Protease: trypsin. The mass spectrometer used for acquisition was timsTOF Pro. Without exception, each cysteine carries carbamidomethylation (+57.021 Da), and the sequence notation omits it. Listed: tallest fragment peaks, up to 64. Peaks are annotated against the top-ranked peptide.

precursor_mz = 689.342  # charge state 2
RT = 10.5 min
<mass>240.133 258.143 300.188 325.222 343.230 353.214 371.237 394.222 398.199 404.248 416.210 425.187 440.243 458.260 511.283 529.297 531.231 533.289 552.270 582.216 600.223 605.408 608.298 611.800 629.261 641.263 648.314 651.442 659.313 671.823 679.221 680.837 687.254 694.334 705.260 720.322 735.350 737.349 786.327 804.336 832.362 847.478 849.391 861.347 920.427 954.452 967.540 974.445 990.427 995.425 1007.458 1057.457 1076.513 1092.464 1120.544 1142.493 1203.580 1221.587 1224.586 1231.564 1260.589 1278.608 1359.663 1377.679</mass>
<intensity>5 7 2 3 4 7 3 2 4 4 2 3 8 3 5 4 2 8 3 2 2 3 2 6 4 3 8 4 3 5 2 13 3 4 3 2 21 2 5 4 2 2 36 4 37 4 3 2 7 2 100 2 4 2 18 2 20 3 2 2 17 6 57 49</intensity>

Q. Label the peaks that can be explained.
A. 404.248 is y4, 533.289 is y5, 648.314 is y6, 735.350 is y7, 849.391 is y8, 920.427 is y9, 1007.458 is y10, 1120.544 is y11, 1221.587 is y12, 1278.608 is y13, 258.143 is b3, 458.260 is b5, 529.297 is b6, 974.445 is b10, 1231.564 is b13, 832.362 is y8-NH3, 990.427 is y10-NH3, 1203.580 is y12-H2O, 1260.589 is y13-H2O, 240.133 is b3-H2O, 353.214 is b4-H2O, 440.243 is b5-H2O, 511.283 is b6-H2O, 1377.679 is parent

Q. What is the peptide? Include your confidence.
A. VGTISANSDETVGK
Est. probability: 99%
Next best: none close

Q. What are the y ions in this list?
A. y4, y5, y6, y7, y8, y9, y10, y11, y12 and y13.

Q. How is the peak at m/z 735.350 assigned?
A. The signal at m/z 735.350 corresponds to y7, namely the last 7 residues (SDETVGK), charge 1+.

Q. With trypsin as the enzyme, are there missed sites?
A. None were missed.

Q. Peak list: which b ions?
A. b3, b5, b6, b10 and b13.